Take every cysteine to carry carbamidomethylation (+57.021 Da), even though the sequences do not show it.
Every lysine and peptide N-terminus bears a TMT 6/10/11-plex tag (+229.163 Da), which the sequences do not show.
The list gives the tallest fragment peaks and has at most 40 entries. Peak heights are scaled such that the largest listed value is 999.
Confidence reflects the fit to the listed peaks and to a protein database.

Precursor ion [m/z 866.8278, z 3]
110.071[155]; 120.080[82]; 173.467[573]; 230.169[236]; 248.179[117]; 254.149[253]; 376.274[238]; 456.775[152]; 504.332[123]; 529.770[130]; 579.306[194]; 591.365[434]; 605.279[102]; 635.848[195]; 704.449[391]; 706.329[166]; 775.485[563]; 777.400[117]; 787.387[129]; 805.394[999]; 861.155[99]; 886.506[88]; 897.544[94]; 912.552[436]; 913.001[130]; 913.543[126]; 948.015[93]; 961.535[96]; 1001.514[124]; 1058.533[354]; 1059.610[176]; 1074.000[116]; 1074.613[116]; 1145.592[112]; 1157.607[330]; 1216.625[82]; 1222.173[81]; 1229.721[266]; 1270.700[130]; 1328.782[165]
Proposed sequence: DMETVPVGVIVGLFHAISQK [almost certain, 99%]
PTMs: only the fixed ones
Explained intensity: 75%
Cleavages seen: 15 of 19
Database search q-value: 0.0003
Protein's organism: Chaetomium thermophilum
Fragment assignments: 110.07 = immonium H; 120.08 = immonium F; 230.17 = whole tag; 254.15 = internal-PVG; 376.27 = y1; 456.78 = y6^2; 504.33 = y2; 591.37 = y3; 605.28 = b3; 704.45 = y4; 706.33 = b4; 775.49 = y5; 777.40 = a5; 787.39 = b5-18; 805.39 = b5; 861.16 = prec-17^3; 897.54 = y15^2; 912.55 = y6; 948.02 = b16^2; 1001.51 = b7; 1058.53 = b8; 1059.61 = y7; 1157.61 = b9; 1229.72 = y9; 1270.70 = b10; 1328.78 = y10

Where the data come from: The analysed material came from Thermochaetoides thermophila. Conditions of this sample: strain: CGMCC 3.17990; material: mycelium; medium: CCM medium; time: 3 days growth; temperature: 30, 50 and 55 °C mixed in one TMT set; fraction: 12. Protease: trypsin. MS/MS on Q Exactive Plus, fragmentation by HCD.